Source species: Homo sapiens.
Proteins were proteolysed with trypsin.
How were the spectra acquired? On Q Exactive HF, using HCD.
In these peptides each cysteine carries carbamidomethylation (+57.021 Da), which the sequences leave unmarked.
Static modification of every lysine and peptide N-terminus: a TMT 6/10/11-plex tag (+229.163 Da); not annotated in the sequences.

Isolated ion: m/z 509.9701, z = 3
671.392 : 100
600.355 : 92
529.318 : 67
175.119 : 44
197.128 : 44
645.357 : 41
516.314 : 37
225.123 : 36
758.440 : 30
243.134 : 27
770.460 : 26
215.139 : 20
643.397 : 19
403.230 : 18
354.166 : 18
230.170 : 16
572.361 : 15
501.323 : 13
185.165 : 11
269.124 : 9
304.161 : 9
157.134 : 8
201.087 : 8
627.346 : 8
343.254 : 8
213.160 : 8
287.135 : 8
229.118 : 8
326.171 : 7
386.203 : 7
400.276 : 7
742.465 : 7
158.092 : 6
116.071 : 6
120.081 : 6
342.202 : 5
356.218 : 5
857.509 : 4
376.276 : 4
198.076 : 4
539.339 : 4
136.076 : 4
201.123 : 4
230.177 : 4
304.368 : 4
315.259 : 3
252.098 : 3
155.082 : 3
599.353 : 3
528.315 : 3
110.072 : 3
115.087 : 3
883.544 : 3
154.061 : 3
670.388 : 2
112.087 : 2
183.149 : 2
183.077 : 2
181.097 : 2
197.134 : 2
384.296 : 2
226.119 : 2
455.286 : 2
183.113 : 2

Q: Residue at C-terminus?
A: It is arginine (R).

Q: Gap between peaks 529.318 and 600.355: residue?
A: That is a gap of 71.037, so it matches alanine (A) (residue mass 71.037).

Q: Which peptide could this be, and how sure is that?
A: LGEAAVLEIVER (99%)

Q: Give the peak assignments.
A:
- 175.12: y1
- 304.16: y2
- 403.23: y3
- 516.31: y4
- 645.36: y5
- 758.44: y6
- 857.51: y7
- 343.25: b1
- 400.28: b2
- 529.32: b3
- 600.36: b4
- 671.39: b5
- 770.46: b6
- 883.54: b7
- 158.09: y1-NH3
- 287.14: y2-NH3
- 386.20: y3-NH3
- 627.35: y5-H2O
- 315.26: a1
- 501.32: a3
- 572.36: a4
- 643.40: a5
- 742.47: a6
- 183.08: int. EA-H2O
- 185.17: int. VL-CO
- 201.09: int. EA
- 201.12: int. VE-CO
- 213.16: int. VL
- 215.14: int. LE-CO
- 225.12: int. LE-H2O
- 229.12: int. VE
- 243.13: int. LE
- 342.20: int. VLE
- 356.22: int. LEI
- 455.29: int. VLEI
- 112.09: R-NH3 immonium
- 230.17: tag ion

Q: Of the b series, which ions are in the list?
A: b1, b2, b3, b4, b5, b6 and b7.

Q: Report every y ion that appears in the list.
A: y1, y2, y3, y4, y5, y6 and y7.

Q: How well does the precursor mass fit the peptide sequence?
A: Theory gives m/z 509.9696; the error is then +0.9 ppm.

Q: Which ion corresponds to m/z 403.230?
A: m/z 403.230 corresponds to y3, i.e. the last 3 residues (VER), charge 1+.